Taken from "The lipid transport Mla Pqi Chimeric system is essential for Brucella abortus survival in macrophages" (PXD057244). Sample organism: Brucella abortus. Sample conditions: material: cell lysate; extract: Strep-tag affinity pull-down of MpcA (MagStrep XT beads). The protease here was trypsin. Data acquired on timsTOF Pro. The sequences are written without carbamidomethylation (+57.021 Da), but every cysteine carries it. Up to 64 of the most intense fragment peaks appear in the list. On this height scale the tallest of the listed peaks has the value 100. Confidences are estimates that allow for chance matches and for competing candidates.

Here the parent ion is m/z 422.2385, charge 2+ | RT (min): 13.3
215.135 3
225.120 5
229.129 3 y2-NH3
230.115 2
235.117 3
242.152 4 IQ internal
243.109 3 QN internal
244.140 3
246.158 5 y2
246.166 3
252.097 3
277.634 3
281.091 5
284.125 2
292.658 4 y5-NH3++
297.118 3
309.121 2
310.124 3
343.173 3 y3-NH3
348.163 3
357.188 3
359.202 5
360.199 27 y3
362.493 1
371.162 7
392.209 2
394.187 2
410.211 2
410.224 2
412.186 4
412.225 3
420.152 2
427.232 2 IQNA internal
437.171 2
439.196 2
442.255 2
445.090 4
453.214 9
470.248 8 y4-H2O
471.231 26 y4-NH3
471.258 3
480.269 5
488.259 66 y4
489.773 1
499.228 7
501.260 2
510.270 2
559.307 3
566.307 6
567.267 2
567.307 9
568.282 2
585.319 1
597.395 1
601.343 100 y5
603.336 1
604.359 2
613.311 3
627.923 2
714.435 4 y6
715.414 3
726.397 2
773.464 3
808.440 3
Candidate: ELIQNAR (0.99)
Mods: none | Elemental formula: C35H62N12O12 | Calculated monoisotopic mass: 842.4610 Da | Bonds covered: 5 of 6 | Protein: Metallo-beta-lactamase family protein (BruAb1_0831, Q57DT6) | Location: 222-228 | Observed mass: 842.462 Da | Residues the ladder does not order: A6-R7